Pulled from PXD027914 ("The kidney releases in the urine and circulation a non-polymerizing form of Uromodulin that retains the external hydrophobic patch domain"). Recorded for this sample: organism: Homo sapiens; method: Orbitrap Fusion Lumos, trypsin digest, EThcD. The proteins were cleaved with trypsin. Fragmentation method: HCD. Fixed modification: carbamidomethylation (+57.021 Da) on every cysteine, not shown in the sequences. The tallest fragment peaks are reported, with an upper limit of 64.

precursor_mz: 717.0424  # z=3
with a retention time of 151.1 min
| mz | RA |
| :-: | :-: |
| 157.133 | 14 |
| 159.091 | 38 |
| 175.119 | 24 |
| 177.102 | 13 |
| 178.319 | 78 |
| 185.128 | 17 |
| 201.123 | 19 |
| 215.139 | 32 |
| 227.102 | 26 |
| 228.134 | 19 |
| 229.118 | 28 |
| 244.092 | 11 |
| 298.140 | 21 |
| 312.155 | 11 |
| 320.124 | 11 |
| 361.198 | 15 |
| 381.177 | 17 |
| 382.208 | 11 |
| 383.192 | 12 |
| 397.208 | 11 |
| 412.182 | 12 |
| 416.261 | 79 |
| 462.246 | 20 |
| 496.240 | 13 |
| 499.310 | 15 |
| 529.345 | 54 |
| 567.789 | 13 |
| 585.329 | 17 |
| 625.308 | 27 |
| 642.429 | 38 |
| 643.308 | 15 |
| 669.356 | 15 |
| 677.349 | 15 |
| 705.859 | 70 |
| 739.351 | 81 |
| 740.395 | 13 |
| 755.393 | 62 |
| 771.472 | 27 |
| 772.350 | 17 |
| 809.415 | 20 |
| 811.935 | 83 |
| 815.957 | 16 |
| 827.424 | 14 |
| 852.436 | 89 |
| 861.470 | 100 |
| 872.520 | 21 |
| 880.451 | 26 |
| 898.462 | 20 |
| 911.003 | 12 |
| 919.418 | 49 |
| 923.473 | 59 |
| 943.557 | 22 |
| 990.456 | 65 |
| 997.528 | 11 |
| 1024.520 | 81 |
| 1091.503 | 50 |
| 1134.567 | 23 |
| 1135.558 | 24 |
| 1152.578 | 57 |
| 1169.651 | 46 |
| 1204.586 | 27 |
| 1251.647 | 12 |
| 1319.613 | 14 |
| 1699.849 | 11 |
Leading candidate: IAQGEGLASAVQTALNYTWR
Reliability: 0.99
PTMs: none
Elemental formula: C95H149N27O30
Monoisotopic mass: 2148.0964 Da
Intensity explained: 36%
Bond coverage: 14 of 19
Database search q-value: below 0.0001
Precursor neutral mass: 2148.105 Da
Residues whose order the peaks leave open: I1-A2, Q3-L7
Labelled peaks: {"a(2)": 157.133, "Imm-W": 159.091, "y(1)": 175.119, "b(2)": 185.128, "internal GEG": 244.092, "y(2)": 361.198, "y(3)": 462.246, "y(9)-18^2": 567.789, "y(4)": 625.308, "b(7)": 669.356, "y(5)": 739.351, "b(8)": 740.395, "b(9)-18": 809.415, "b(9)": 827.424, "y(6)": 852.436, "b(10)-18": 880.451, "b(10)": 898.462, "y(7)": 923.473, "b(11)": 997.528, "y(8)": 1024.520, "y(9)-18": 1134.567, "y(9)-17": 1135.558, "y(9)": 1152.578, "y(10)": 1251.647}
Further peaks fit a co-eluting peptide: LDLTAFEFFSDK (2+, m/z 716.85): b(2) 229.118, y(4) 496.240, y(5) 643.308, y(6) 772.350, y(7) 919.418, y(8) 990.456, y(9) 1091.503, y(10) 1204.586, y(11) 1319.613